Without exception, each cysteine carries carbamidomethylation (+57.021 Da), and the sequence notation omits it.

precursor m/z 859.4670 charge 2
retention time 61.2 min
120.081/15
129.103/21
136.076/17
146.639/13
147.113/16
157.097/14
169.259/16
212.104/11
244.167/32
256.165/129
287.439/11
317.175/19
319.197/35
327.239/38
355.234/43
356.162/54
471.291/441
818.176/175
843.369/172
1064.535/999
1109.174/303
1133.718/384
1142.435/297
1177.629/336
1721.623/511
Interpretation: GVVVWIGSGYTQPNLK
Match probability: 0.90
Modifications: none; Error: -0.3 ppm; Matched intensity: 50%; Bonds covered: 7 of 15; Protein match: Hydroxyproline-rich cell wall protein (CHLRE_16g693500v5, A0A2K3CSG2); Organism: Chlamydomonas reinhardtii; Neutral mass: 1716.919 Da; Residues the ladder does not order: G1-V2, G7-Q12, P13-L15
Labelled peaks: 147.11: y1 | 471.29: y4 | 1064.54: y10 | 1177.63: y11 | 157.10: b2 | 256.17: b3 | 355.23: b4 | 129.10: a2 | 327.24: a4 | 212.10: int PN | 136.08: imm(Y)

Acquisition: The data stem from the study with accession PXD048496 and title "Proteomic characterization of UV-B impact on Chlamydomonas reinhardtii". This sample is of Chlamydomonas reinhardtii origin. Conditions of this sample: material: cells, membrane-enriched pellet; treatment: UV-B; time: 16 h; medium: High Salt Medium. Peptides were generated by digestion with trypsin. Mass spectrometer: Q Exactive HF.